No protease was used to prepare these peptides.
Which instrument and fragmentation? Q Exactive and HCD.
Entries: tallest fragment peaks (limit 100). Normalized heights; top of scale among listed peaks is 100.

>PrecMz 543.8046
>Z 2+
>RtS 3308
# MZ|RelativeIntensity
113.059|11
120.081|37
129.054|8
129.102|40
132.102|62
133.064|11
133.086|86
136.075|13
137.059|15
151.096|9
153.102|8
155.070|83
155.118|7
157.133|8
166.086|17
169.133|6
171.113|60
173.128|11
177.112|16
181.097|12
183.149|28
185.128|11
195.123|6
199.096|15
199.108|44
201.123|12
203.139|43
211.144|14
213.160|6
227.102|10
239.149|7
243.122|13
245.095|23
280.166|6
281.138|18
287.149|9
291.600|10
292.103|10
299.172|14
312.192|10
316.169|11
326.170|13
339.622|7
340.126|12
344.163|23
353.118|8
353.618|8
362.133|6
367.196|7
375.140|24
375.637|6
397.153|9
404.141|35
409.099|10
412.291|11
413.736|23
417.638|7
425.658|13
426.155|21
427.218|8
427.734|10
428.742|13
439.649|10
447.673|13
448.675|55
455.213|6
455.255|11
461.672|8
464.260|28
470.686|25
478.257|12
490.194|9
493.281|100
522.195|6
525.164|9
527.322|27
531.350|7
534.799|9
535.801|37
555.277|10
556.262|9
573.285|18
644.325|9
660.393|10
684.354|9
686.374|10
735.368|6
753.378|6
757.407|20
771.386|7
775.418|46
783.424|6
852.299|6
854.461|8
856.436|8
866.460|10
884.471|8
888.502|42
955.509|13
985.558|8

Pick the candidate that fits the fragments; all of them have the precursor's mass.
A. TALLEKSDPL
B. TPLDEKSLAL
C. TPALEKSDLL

TPLDEKSLAL, choice B. Tally of matched b and y ions: 5 for A, 17 for B and 7 for C.

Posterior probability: 0.99
Marked peaks:
  132.102 y1
  171.113 a2
  181.097 b2-H2O
  185.128 y2-H2O
  199.108 b2
  203.139 y2
  312.192 b3
  326.170 PLD internal
  427.218 b4
  455.213 PLDE internal
  478.257 b9++
  493.281 y9++
  531.350 y5
  534.799 precursor-H2O++
  556.262 b5
  660.393 y6
  684.354 b6
  753.378 b7-H2O
  757.407 y7-H2O
  771.386 b7
  775.418 y7
  866.460 b8-H2O
  884.471 b8
  888.502 y8
  955.509 b9
  985.558 y9